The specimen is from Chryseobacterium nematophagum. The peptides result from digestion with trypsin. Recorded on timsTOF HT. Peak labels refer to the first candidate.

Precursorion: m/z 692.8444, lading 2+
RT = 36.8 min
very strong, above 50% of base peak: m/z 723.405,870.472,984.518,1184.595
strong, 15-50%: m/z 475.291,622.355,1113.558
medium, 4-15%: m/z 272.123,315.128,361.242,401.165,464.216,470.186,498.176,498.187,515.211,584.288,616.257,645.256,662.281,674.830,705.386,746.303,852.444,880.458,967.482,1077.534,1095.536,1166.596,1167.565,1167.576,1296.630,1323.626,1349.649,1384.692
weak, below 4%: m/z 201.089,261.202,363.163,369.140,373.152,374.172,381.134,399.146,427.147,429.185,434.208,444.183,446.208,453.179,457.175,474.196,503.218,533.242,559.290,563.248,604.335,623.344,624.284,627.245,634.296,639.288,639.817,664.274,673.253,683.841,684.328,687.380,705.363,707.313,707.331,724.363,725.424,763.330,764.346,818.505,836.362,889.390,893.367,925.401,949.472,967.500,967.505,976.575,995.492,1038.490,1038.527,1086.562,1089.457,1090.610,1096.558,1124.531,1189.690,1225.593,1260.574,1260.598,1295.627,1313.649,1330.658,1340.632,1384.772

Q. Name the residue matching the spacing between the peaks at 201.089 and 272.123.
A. The peaks are 71.034 apart, matching alanine (A) with residue mass 71.037.

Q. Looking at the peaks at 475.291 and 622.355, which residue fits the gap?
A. A residue mass of 147.068, that of phenylalanine (F), matches the observed gap of 147.064.

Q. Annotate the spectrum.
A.
y3+ +TIK: 361.24
y4+ +N: 475.29
y5+ +F: 622.36
y6+ +T: 723.41
y7+ +F: 870.47
y8+ +N: 984.52
y9+ +E: 1113.56
y10+ +A: 1184.60
y11+ +E: 1313.65
b2+ +AE: 201.09
b3+ +A: 272.12
b4+ +E: 401.17
b5+ +N: 515.21
b6+ +F: 662.28
b7+ +T: 763.33
y5-H2O+: 604.34
y6-H2O+: 705.39
y8-NH3+: 967.48
y9-H2O+: 1095.54
y10-H2O+: 1166.60
y10-NH3+: 1167.57
y10-NH3++: 584.29
y11-H2O+: 1295.63
y11-NH3+: 1296.63
b5-NH3+: 498.19
b6-NH3+: 645.26
b7-NH3+: 746.30
b8-NH3+: 893.37
precursor-H2O++: 683.84
precursor-NH3++: 684.33
int. AEN: 315.13
int. TFNT: 464.22

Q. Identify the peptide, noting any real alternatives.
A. AEAENFTFNTIK (confident, 99%)

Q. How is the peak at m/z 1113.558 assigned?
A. Identity of m/z 1113.558: y9+ - the last 9 residues (ENFTFNTIK), charge 1+.

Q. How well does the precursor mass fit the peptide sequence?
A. The calculated value is m/z 692.8408, and the resulting error is +5.2 ppm.

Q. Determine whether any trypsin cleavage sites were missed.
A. There are none.

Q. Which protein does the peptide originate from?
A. Uncharacterized protein (D1632_13200, A0A3M7L9A7), residues 74 to 85.